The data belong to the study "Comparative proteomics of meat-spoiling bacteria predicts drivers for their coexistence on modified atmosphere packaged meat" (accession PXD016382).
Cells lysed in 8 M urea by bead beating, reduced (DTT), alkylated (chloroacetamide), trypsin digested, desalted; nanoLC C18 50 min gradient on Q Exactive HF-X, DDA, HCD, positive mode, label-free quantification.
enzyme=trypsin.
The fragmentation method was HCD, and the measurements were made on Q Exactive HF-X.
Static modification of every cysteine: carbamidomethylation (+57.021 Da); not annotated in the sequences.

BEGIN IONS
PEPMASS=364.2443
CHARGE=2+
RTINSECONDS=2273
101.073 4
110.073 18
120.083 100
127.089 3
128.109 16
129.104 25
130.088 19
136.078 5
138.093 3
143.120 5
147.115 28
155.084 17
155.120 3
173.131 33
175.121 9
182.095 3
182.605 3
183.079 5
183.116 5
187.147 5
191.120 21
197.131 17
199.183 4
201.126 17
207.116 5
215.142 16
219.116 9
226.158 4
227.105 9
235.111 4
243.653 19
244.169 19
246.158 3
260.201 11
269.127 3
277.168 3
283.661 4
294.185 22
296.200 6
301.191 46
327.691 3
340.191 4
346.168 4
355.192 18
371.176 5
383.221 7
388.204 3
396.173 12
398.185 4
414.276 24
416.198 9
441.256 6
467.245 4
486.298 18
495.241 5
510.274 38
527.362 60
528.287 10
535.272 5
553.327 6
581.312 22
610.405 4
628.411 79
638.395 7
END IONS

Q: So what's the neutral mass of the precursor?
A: Take the m/z, subtract 1.00728, multiply what remains by 2, and you get 726.474 Da.

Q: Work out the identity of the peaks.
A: 147.115 [y1], 244.169 [y2], 301.191 [y3], 414.276 [y4], 527.362 [y5], 628.411 [y6], 201.126 [b2], 129.104 [y1-H2O], 130.088 [y1-NH3], 226.158 [y2-H2O], 610.405 [y6-H2O], 183.116 [b2-H2O], 296.200 [b3-H2O], 173.131 [a2]

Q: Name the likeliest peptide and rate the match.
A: VTLIGPK
Confidence: 99%
Other candidates: none